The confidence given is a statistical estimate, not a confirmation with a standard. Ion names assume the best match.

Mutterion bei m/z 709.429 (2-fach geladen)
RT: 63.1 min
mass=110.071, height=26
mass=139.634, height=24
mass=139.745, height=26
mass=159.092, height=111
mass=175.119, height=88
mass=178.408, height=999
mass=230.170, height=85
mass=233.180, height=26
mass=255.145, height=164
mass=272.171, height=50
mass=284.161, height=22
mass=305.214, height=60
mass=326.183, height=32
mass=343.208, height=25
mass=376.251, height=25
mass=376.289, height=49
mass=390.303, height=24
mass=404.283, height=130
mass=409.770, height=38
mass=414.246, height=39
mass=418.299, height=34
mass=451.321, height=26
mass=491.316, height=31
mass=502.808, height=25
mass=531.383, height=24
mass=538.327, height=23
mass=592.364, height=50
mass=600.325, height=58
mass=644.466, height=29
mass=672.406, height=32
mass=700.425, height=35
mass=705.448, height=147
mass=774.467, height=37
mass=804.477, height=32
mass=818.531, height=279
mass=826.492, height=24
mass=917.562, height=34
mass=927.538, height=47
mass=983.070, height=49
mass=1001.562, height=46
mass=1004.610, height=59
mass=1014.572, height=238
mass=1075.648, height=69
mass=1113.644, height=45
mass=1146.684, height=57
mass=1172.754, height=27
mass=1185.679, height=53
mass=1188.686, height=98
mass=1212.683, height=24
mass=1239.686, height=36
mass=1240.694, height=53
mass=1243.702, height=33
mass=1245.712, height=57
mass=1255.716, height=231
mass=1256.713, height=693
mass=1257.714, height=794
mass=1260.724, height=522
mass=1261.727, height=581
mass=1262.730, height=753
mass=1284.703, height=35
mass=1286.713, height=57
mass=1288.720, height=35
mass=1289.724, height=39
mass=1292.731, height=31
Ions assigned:
m/z 175.119: y1 +R
m/z 272.171: y2 +P
m/z 343.208: y3 +A
m/z 414.246: y4 +A
m/z 600.325: y5 +W
m/z 826.492: y7 +LI
m/z 927.538: y8 +T
m/z 1014.572: y9 +S
m/z 404.283: b1 +[TMTpro]-V
m/z 491.316: b2 +S
m/z 592.364: b3 +T
m/z 705.448: b4 +L
m/z 818.531: b5 +I
m/z 1004.610: b6 +W
m/z 1075.648: b7 +A
m/z 1146.684: b8 +A
m/z 255.145: y2-NH3
m/z 326.183: y3-NH3
m/z 376.289: a1
m/z 700.425: precursor-H2O²⁺
m/z 159.092: immonium W
m/z 305.214: cleaved tag
Suggested sequence: [TMTpro]-VSTLIWAAPR (0.99)
Modified residues: a TMTpro tag on the N-terminus; Calculated monoisotopic mass: 1416.8414 Da; Matched intensity: 24%; Cleavages seen: 9 of 9; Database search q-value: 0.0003; Neutral mass: 1416.843 Da

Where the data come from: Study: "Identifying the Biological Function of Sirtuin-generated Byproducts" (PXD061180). This sample is of Homo sapiens origin. Conditions of this sample: strain: HCT116; material: cell lysate; extract: soluble fraction after 48-58 °C heat gradient; multiplexed treatments: water control, O-acetyl-ADP-ribose, ADP-ribose, nicotinamide, NAD, AMP (1 mM each). enzyme=trypsin. Fragmentation was carried out by HCD, with Orbitrap Fusion Lumos as the instrument.